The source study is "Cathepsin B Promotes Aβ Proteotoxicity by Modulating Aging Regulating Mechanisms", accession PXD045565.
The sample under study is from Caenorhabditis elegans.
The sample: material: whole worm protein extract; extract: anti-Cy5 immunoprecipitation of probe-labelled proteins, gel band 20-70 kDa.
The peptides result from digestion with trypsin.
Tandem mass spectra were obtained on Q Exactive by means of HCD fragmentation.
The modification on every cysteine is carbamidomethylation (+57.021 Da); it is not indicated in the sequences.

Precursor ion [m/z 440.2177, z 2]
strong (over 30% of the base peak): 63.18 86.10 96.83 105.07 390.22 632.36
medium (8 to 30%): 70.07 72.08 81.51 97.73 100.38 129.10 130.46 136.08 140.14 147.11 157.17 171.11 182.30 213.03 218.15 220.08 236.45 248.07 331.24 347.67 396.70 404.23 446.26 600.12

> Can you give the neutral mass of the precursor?
Applying (m/z − 1.00728) × 2 yields 878.421 Da.

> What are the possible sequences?
1. SCSVDLAK [almost certain]

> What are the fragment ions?
72.08 is immonium V, 86.10 is immonium L/I, 129.10 is y1-H2O, 147.11 is y1, 218.15 is y2, 220.08 is a2, 248.07 is b2, 331.24 is y3, 396.70 is y7++, 446.26 is y4, 632.36 is y6

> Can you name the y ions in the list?
y1, y2, y3, y4, y6 and y7.

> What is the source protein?
DeHydrogenases, Short chain (CELE_F20G2.1, Q93544), residues 184 to 191.

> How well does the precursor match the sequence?
The theoretical m/z is 440.2157, which gives an error of +4.6 ppm.